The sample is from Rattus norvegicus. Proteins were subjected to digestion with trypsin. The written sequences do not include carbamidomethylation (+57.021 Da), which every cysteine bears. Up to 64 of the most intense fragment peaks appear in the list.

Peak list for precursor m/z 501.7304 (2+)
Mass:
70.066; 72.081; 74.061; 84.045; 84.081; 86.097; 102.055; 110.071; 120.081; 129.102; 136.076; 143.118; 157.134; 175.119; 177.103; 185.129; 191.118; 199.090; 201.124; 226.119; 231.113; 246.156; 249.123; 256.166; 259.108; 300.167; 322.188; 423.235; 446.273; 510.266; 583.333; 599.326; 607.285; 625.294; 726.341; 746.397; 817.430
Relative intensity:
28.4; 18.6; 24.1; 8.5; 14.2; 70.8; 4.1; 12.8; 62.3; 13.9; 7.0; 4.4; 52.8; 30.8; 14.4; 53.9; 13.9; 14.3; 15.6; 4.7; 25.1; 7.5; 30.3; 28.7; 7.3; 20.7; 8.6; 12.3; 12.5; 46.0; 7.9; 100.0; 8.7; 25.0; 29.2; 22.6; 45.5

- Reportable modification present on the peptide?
  No, there is none to report.

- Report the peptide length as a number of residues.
  8 residues in total.

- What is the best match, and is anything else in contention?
  EFTDSTFR
Assignment confidence: high
Also possible: none

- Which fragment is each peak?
  m/z 74.061: imm T
m/z 84.045: imm E-H2O
m/z 102.055: a1
m/z 120.081: imm F
m/z 175.119: y1
m/z 249.123: a2
m/z 259.108: b2-H2O
m/z 322.188: y2
m/z 423.235: y3
m/z 510.266: y4
m/z 607.285: y5-H2O
m/z 625.294: y5
m/z 726.341: y6